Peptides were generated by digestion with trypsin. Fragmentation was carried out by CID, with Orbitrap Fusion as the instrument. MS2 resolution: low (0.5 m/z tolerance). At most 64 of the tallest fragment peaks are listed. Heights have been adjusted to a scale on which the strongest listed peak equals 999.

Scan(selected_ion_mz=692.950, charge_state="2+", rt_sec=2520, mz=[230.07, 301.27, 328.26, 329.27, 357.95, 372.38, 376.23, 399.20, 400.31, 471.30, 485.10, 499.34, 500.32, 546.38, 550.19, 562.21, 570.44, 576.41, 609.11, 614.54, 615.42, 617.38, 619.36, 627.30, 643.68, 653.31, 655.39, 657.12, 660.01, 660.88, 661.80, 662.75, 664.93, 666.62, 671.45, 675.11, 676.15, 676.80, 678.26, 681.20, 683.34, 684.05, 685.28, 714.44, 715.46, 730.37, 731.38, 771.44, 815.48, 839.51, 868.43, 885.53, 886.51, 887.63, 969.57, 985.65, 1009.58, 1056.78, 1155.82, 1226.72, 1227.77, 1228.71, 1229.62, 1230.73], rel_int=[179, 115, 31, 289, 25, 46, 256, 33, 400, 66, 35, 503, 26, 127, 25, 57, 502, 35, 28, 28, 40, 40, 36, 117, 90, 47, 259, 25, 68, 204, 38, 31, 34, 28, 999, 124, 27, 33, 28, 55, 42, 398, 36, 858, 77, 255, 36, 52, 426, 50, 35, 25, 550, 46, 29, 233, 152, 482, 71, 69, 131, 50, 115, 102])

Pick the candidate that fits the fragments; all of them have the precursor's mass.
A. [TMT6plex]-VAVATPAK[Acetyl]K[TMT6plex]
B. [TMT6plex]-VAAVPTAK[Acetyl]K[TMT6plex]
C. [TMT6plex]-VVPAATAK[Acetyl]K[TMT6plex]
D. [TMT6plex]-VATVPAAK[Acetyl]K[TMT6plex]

The answer is A.

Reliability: firm
Assigned peaks:
- 376.23: y1
- 546.38: y2
- 617.38: y3
- 714.44: y4
- 815.48: y5
- 886.51: y6
- 985.65: y7
- 1056.78: y8
- 329.27: b1
- 400.31: b2
- 499.34: b3
- 570.44: b4
- 671.45: b5
- 839.51: b7
- 1009.58: b8
- 301.27: a1
- 372.38: a2
- 471.30: a3
- 684.05: precursor-H2O 2+
- 500.32: b3 13C
- 715.46: y4 13C
- 887.63: y6 13C